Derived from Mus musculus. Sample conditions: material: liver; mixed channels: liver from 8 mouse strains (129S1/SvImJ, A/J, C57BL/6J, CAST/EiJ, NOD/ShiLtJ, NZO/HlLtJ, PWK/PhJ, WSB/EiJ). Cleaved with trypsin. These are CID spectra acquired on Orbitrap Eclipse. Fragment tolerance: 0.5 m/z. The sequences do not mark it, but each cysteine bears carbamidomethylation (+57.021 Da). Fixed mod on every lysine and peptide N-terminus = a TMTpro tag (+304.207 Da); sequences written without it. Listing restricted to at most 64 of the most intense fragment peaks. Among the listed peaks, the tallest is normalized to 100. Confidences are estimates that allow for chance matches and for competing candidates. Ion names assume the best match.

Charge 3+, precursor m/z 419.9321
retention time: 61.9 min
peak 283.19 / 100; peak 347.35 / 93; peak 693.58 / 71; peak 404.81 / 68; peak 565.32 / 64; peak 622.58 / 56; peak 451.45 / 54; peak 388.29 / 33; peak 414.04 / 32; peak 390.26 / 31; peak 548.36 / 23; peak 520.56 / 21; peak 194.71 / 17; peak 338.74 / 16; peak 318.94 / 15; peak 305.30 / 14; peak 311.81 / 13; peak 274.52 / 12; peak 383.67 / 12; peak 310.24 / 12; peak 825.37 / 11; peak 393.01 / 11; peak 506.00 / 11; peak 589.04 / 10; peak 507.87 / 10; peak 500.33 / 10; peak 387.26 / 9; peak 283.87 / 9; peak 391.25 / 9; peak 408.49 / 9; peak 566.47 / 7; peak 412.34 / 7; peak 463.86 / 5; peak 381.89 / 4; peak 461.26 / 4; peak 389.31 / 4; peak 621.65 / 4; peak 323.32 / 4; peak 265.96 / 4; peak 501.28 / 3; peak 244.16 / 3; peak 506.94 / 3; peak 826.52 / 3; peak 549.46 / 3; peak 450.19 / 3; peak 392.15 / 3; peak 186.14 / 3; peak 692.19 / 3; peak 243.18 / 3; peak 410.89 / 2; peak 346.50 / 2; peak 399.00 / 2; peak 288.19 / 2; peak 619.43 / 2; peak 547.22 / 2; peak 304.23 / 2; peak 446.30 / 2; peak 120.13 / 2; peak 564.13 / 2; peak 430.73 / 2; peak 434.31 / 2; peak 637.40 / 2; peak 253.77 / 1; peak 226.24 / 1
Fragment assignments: {"451.45": "y1", "283.87": "b3^2", "548.36": "b3-H2O", "414.04": "prec-H2O^3", "120.13": "F immonium", "549.46": "b3-H2O+i"}
Suggested sequence: FGGGALK
Probability correct: 0.65
Next best: other - 0.35